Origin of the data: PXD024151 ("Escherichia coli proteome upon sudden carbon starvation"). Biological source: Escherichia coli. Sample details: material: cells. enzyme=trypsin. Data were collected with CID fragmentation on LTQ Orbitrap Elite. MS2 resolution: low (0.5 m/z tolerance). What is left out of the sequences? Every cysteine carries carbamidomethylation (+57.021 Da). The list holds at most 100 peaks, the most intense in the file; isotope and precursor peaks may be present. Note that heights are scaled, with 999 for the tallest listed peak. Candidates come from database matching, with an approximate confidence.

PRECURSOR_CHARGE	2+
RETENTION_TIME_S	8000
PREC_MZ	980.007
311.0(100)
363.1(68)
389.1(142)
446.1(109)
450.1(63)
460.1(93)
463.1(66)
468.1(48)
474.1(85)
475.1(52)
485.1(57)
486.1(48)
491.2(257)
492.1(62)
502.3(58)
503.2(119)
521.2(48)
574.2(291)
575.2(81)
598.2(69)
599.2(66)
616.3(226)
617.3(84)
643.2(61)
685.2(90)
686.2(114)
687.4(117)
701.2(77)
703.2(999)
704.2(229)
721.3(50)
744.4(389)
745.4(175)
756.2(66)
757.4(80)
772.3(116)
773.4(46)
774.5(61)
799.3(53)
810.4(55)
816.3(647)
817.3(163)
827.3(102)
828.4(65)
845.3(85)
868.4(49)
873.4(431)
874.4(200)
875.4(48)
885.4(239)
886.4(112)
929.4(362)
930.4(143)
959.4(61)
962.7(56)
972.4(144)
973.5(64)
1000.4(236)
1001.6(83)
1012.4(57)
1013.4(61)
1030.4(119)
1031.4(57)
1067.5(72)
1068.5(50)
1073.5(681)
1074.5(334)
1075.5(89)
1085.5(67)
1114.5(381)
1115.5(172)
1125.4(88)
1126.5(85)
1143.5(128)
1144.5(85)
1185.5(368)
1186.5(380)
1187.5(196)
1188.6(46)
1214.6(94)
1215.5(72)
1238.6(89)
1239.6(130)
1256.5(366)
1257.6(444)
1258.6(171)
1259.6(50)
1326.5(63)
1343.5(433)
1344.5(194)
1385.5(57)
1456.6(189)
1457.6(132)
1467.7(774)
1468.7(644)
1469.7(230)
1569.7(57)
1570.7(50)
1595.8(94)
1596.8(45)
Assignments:
460.1: y4
574.2: y5
816.3: y7
929.4: y8
1000.4: y9
1114.5: y10
1185.5: y11
1256.5: y12
1343.5: y13
1456.6: y14
1569.7: y15
503.2: b5
616.3: b6
845.3: b9
959.4: b10
1030.4: b11
1143.5: b12
1385.5: b14
799.3: y7-NH3
1326.5: y13-NH3
485.1: b5-H2O
598.2: b6-H2O
686.2: b7-NH3
756.2: b8-H2O
757.4: b8-NH3
827.3: b9-H2O
1012.4: b11-H2O
1013.4: b11-NH3
1125.4: b12-H2O
1238.6: b13-H2O
1239.6: b13-NH3
1595.8: b16-H2O
685.2: b7-H2O or y6-H2O
703.2: y6 or b7
575.2: y5 isotope
617.3: b6 isotope
817.3: y7 isotope
930.4: y8 isotope
1001.6: y9 isotope
1031.4: b11 isotope
1115.5: y10 isotope
1144.5: b12 isotope
1344.5: y13 isotope
1457.6: y14 isotope
1570.7: y15 isotope
Best candidate: STSNILSAANALIENNNGR
Confidence: 0.99
Also possible: none in contention
Mods: none
Chemical formula: C79H135N27O31
Share of listed intensity explained: 47%
Backbone bonds with an ion: 11 of 18
Organism: Escherichia coli
Order not shown by the fragments: S1-N4, I13-E14, N16-R19